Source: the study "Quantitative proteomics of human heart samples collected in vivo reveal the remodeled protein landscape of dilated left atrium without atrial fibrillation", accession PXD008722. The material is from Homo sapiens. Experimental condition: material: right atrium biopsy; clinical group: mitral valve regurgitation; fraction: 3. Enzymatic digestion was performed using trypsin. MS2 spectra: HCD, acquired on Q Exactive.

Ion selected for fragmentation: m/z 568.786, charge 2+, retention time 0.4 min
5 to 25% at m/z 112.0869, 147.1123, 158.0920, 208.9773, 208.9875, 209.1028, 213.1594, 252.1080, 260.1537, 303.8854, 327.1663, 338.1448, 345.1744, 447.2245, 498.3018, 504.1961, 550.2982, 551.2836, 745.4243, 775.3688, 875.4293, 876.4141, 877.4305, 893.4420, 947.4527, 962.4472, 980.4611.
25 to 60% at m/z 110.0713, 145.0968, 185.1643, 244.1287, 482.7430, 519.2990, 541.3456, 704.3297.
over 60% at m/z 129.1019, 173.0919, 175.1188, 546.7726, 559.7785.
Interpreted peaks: 112.0869 is immonium R-NH3; 145.0968 is a2; 158.0920 is y1-NH3; 173.0919 is b2; 175.1188 is y1; 244.1287 is b3; 327.1663 is b4-H2O; 345.1744 is b4; 447.2245 is y8^2; 482.7430 is y9^2; 519.2990 is y4; 559.7785 is precursor-H2O^2; 704.3297 is y6-NH3; 775.3688 is y7-NH3; 875.4293 is y8-H2O; 876.4141 is y8-NH3; 893.4420 is y8; 947.4527 is y9-NH3; 962.4472 is b10
Peptide: TAATASDSTRR
P(correct): 99%
PTMs: none
Monoisotopic mass: 1135.5582 Da
Cleavages seen: 5 of 10
Protein match: NEDD8-conjugating enzyme UBE2F (UBE2F, Q969M7)
Position in protein: 19-29
Species: Homo sapiens
Neutral mass: 1135.557 Da